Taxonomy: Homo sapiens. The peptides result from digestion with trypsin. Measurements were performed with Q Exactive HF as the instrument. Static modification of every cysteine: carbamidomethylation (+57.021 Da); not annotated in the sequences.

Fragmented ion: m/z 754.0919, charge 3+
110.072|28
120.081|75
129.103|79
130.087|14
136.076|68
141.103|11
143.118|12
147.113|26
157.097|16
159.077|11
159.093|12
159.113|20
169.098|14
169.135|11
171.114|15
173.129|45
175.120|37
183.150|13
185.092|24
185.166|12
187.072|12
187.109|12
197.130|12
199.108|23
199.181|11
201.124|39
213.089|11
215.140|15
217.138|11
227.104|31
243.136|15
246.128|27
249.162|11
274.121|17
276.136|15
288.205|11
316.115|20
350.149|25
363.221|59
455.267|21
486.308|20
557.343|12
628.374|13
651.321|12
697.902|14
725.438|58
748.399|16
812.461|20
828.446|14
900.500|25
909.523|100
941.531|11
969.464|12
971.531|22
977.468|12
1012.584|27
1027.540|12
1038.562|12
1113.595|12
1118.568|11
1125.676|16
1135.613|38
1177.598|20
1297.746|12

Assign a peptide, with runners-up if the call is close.
LSAEAEKVLALPEPSPAAPTLR (0.99)

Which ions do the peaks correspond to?
173.129 a_2, 175.120 y_1, 201.124 b_2, 288.205 y_2, 363.221 y_7++, 455.267 y_9++, 486.308 y_4, 557.343 y_5, 628.374 y_6, 725.438 y_7, 812.461 y_8, 828.446 b_8, 909.523 y_9, 941.531 b_9, 1012.584 b_10, 1038.562 y_10, 1118.568 y_11-NH3, 1135.613 y_11